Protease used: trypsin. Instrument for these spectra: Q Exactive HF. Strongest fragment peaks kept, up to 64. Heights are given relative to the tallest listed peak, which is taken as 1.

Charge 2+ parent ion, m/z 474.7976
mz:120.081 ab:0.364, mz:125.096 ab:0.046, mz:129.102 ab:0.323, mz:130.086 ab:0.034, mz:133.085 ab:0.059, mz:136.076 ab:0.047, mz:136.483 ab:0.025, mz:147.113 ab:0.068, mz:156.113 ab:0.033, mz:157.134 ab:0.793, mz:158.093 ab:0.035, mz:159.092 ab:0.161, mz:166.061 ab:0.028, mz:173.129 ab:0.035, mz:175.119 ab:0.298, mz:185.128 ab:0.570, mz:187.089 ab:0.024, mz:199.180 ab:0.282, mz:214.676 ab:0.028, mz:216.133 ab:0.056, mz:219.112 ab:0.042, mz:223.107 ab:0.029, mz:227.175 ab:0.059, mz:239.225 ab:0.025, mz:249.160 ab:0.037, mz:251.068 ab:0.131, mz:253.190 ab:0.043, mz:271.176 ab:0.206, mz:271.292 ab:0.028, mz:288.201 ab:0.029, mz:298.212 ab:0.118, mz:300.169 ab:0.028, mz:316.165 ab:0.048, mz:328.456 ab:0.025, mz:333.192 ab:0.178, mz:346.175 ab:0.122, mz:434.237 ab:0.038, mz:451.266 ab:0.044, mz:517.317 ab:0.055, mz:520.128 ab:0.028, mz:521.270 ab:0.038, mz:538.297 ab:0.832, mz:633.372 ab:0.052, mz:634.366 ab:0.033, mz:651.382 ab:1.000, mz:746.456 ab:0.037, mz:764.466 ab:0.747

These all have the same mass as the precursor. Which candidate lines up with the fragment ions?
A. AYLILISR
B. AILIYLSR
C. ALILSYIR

C fits best.

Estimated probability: 99%
Assigned peaks: imm(Y) at 136.076, a2 at 157.134, y1-NH3 at 158.093, y1 at 175.119, b2 at 185.128, internal LI-CO at 199.180, internal LI at 227.175, y2-NH3 at 271.176, y2 at 288.201, b3 at 298.212, y3-NH3 at 434.237, y3 at 451.266, y4-NH3 at 521.270, y4 at 538.297, y5-H2O at 633.372, y5 at 651.382, y6-H2O at 746.456, y6 at 764.466